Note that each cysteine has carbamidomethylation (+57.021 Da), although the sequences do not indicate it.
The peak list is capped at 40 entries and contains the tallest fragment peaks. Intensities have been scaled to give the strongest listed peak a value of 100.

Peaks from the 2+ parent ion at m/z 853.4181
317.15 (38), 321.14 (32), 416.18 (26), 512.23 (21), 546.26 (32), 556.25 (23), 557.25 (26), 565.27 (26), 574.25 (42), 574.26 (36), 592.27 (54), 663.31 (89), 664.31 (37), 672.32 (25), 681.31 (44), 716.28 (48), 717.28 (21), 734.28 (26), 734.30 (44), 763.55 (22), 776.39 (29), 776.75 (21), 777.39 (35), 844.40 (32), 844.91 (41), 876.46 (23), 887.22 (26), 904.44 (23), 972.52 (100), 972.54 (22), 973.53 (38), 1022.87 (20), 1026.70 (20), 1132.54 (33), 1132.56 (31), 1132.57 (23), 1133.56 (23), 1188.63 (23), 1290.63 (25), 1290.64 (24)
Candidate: SSGIAGTCPVLADGVSSK, 0.90
PTMs: only the fixed ones | Mass error: -8.0 ppm | Explained intensity: 60% | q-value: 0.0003
Assigned peaks:
317.15 38 a(4)
321.14 32 y(3)
416.18 26 b(5)
512.23 21 none
546.26 32 a(7)
556.25 23 b(7)-H2O
557.25 26 b(7)-NH3
565.27 26 none
574.25 42 b(7)
574.26 36 none
592.27 54 y(6)
663.31 89 y(7)
664.31 37 y(7) isotope
672.32 25 y(14)-H2O++
681.31 44 y(14)++
716.28 48 b(8)-H2O
717.28 21 b(8)-H2O isotope
734.28 26 none
734.30 44 b(8)
763.55 22 none
776.39 29 y(8)
776.75 21 none
777.39 35 none
844.40 32 parent-H2O++
844.91 41 none
876.46 23 none
887.22 26 none
904.44 23 none
972.52 100 y(10)
972.54 22 none
973.53 38 none
1022.87 20 none
1026.70 20 none
1132.54 33 y(11)
1132.56 31 none
1132.57 23 none
1133.56 23 none
1188.63 23 none
1290.63 25 y(13)
1290.64 24 none

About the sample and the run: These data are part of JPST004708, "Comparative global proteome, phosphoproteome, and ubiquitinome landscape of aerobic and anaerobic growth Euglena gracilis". Source species: Euglena gracilis. Recorded for this sample: strain: NIES-48; material: cells; treatment: anaerobic (sealed, dark, no shaking, 2 days); medium: nitrogen-free modified Cramer-Myers medium pH 3.5; extract: K-epsilon-GG ubiquitin remnant peptide enrichment; method: timsTOF HT, 60 min gradient, DDA. Cleaved with trypsin. MS2 resolution: low (0.5 m/z tolerance).